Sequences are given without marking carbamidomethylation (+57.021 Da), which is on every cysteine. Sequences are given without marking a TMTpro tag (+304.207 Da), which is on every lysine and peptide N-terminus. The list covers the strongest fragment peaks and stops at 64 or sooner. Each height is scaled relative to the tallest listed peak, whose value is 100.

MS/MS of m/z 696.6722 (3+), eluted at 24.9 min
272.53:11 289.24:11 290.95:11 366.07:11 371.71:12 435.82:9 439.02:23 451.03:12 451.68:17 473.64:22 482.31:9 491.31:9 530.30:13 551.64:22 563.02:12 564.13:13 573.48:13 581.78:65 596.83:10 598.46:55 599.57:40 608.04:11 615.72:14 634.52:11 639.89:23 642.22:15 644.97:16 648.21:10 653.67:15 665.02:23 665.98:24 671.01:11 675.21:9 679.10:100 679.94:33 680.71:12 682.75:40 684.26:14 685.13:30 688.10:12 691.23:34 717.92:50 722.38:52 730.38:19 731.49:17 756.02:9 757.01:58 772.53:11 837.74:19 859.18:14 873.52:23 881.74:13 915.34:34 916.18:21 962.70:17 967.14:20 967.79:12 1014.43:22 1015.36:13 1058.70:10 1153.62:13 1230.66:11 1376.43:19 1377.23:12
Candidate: ADSSGHSQVGQGQSEGPR
Match probability: 99%
Also possible: n/a
Modifications: only the fixed ones | Molecular formula: C77[13C]7H135N27[15N]2O33 | Error: -0.2 ppm | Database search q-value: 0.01 | Protein: Filaggrin (FLG, P20930) | Location: 2541-2558 | Measured neutral mass: 2086.995 Da | Order not shown by the fragments: A1-D2, S4-G5, G12-Q13, S14-R18
Fragment ions: 730.38 (y7); 915.34 (y9); 1014.43 (y10); 684.26 (y13^2); 756.02 (y15^2); 491.31 (b2); 722.38 (b5); 859.18 (b6); 473.64 (b7^2); 1230.66 (b10); 772.53 (b13^2); 671.01 (b11-H2O^2); 615.72 (b10^2 or y12^2); 916.18 (y9+i); 1015.36 (y10+i)

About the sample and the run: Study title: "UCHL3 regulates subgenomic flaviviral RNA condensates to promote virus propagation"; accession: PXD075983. Biological source: Homo sapiens. Biotin-labelled proteins captured on streptavidin magnetic beads, eluted by boiling, digested, TMT labelled, peptides fractionated; LC-MS/MS on Q Exactive Orbitrap. Sample conditions: strain: HEK293; material: streptavidin pulldown of cell lysate; extract: biotinylated proteins (BASU proximity labelling, streptavidin enrichment); mixed conditions: ZIKV sfRNA-BoxB or control RNA motif, Zika virus or mock infection. The protease here was trypsin. The instrument in this experiment was Q Exactive HF; ions were fragmented by CID. Fragment m/z values are accurate only to about 0.5.